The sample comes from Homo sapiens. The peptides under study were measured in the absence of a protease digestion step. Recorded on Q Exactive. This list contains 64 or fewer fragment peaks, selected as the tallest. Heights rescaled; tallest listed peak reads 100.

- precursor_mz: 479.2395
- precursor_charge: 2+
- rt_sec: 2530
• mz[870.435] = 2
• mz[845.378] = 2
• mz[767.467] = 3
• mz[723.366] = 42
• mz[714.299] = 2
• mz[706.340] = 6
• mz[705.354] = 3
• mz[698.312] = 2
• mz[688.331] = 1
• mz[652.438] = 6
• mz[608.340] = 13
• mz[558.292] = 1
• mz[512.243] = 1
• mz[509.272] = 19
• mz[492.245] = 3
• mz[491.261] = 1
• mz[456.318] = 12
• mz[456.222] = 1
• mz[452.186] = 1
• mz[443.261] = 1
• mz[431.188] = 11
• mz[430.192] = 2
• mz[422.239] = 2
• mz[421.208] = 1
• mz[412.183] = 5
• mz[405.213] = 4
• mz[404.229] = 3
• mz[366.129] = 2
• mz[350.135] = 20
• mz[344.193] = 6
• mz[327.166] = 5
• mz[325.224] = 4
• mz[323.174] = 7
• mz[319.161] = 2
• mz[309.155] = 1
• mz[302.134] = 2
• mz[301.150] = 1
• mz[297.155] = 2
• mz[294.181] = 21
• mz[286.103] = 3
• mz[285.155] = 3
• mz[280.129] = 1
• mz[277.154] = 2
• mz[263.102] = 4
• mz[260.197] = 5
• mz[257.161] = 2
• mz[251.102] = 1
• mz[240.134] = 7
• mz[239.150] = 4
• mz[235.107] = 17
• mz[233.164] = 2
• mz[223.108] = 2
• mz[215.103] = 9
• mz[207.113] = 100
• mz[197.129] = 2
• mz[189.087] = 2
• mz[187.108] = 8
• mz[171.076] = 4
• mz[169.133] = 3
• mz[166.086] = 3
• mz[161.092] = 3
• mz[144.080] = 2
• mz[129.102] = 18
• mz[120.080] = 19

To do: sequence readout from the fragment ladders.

Precursor (2+) at m/z 479.2395: neutral mass 956.464 Da.

For the y series, read from the C-terminus and start from water plus a proton (19.018):
y1 166.086: +147.068 = F
y2 294.181: +128.095 = K
y3 422.239: +128.058 = Q
y4 509.272: +87.033 = S
y5 608.340: +99.068 = V
y6 723.366: +115.026 = D
y7 870.435: +147.069 = F
From the last y ion to the whole peptide (MH+): 87.04 = S

b series | from N-terminus | start H+ (1.007):
b2 235.107: +234.100 = maybe A + Y, or F + S, or H + P; order not shown
b3 350.135: +115.028 = D

Calculated mass 956.460 Da; matched peptide SFDVSQKF.

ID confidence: firm, 99%
Annotation: y1 166.09 | y2 294.18 | y3 422.24 | y4 509.27 | y5 608.34 | y6 723.37 | y7 870.44 | b2 235.11 | b3 350.14 | y2-NH3 277.15 | y3-H2O 404.23 | y3-NH3 405.21 | y4-H2O 491.26 | y4-NH3 492.25 | y6-H2O 705.35 | y6-NH3 706.34 | b4-H2O 431.19 | a2 207.11 | int. VS 187.11 | int. DV 215.10 | int. QK 257.16 | int. FD 263.10 | int. DVS 302.13 | int. SQK 344.19 | int. DVSQ 430.19 | int. VSQK 443.26 | immonium F 120.08